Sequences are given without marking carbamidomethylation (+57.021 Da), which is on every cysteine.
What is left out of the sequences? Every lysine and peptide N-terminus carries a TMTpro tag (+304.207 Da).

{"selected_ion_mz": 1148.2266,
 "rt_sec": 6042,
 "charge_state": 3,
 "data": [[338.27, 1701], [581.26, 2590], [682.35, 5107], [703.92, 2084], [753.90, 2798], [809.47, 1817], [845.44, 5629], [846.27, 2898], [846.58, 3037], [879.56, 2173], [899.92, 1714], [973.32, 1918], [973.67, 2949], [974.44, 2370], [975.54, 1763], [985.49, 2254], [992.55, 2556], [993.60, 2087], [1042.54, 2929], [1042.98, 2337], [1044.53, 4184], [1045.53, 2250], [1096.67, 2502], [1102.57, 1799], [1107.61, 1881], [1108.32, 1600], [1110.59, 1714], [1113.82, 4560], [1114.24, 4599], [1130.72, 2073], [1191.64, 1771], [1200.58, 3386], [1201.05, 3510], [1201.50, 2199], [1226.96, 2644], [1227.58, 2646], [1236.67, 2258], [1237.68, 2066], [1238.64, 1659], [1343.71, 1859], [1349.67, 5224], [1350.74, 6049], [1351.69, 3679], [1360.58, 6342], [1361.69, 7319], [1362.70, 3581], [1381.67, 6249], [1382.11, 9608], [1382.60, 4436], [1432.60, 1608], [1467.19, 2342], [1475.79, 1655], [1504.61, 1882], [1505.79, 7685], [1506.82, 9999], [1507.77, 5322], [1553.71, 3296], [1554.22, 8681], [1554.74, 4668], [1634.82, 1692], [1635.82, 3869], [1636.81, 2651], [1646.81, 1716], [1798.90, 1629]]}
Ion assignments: y_2 = 338.27, y_5 = 581.26, y_6 = 682.35, b_11 2+ = 703.92, y_7 = 845.44, y_7 M+1 = 846.27, b_6 = 879.56, b_14 2+ = 899.92, y_8 = 973.67, b_16 2+ = 985.49, b_7 = 992.55, y_9 = 1044.53, y_9 M+1 = 1045.53, b_8 = 1107.61, b_20 2+ = 1200.58, b_9 = 1236.67, b_9 M+1 = 1237.68, y_12-NH3 = 1343.71, b_10 = 1349.67, y_12 = 1360.58, b_12 = 1505.79, b_27 2+ = 1553.71, b_13 or b_28 2+ = 1634.82
Sequence: AAMTEALDELGVEYDGISQTAQYTSGVYR (99%)
Formula: C143[13C]7H233N35[15N]2O53S; Theoretical neutral mass: 3441.6571 Da; Precursor mass error: +0.3 ppm; Backbone bonds with an ion: 16 of 28; Protein: Lysine--tRNA ligase (lysS, A0A291QD73); Residues: 123-151; Measured neutral mass: 3441.658 Da; Residues whose order the peaks leave open: A1-A6, E13-Y14, D15-G16, S18-T20, S25-V27, Y28-R29

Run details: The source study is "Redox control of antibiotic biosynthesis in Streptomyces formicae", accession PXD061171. Species of origin: Streptomyces formicae. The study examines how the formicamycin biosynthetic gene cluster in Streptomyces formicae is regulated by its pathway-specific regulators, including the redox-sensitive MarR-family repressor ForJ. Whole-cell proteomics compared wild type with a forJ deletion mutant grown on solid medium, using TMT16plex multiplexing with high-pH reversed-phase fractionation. Recorded for this sample: material: whole-cell biomass; medium: SFM agar; time: 5 days growth. The proteins had been digested by trypsin. The instrument in this experiment was Orbitrap Eclipse; ions were fragmented by CID. Expect fragment mass errors of up to 0.5 m/z.